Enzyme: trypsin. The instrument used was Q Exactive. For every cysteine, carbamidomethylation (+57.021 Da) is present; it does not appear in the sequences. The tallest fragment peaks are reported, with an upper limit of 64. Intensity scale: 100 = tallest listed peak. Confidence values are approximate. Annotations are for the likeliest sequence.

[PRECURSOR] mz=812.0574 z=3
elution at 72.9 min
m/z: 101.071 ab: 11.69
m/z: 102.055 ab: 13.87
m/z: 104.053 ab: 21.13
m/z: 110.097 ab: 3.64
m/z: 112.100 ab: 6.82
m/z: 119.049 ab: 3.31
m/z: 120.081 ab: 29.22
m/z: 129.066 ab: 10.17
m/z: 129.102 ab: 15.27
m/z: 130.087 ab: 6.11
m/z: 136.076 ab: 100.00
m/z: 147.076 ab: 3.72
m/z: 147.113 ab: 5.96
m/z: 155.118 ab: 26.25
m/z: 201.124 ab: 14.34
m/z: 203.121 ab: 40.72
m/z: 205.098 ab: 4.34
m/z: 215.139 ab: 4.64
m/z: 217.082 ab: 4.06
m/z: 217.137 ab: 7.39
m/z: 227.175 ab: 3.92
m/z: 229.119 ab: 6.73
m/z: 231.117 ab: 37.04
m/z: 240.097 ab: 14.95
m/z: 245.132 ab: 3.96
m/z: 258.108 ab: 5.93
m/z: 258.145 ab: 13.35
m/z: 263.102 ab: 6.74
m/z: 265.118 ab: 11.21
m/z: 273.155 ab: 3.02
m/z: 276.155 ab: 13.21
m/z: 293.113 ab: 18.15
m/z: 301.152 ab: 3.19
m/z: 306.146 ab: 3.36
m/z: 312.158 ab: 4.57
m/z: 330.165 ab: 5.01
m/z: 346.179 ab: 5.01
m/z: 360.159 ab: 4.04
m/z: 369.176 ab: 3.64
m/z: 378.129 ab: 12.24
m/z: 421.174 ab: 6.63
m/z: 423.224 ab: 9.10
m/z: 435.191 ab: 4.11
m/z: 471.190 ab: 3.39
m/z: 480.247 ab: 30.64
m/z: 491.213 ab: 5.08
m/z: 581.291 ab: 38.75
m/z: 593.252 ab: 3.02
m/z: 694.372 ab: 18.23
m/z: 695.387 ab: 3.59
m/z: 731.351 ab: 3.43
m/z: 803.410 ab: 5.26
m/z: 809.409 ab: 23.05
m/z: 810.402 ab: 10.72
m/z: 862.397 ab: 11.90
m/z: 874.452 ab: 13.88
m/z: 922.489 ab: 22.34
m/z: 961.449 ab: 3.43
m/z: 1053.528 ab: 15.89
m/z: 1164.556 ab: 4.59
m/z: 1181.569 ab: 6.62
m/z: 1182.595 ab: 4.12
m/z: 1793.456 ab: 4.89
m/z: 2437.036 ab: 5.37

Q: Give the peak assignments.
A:
101.071,imm. Q
102.055,imm. E
104.053,imm. M
120.081,imm. F
129.102,y1-H2O
130.087,y1-NH3
136.076,imm. Y
147.113,y1
201.124,internal LD-CO
203.121,a2
205.098,internal GF
215.139,internal LT
217.082,internal TD
217.137,internal ML-CO
229.119,internal LD
231.117,b2
240.097,internal EQ-H2O
245.132,internal ML
258.108,internal EQ
258.145,y2-H2O
265.118,internal YE-CO
276.155,y2
293.113,internal YE
301.152,internal SGGV
306.146,internal TGF
312.158,internal LTD-H2O
330.165,internal LTD
346.179,internal MLT
360.159,internal MLD
421.174,internal YEQ
423.224,y3
480.247,y4
581.291,y5
694.372,y6
809.409,y7
862.397,b9
922.489,y8
1053.528,y9
1164.556,y10-NH3
1181.569,y10

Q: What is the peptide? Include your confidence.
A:
#1 VMLTDTSGGVYEQMLDITGFEK, probability 99%

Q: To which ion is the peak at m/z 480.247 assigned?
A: That peak, m/z 480.247, is y4: the last 4 residues (GFEK), charge 1+.

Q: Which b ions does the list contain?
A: b2 and b9.

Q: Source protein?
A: Lipoprotein (TPE_0850, S6A389, Treponema pedis), residues 135 to 156.

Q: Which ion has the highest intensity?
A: You are looking at imm. Y at m/z 136.076, which corresponds to the immonium ion of tyrosine.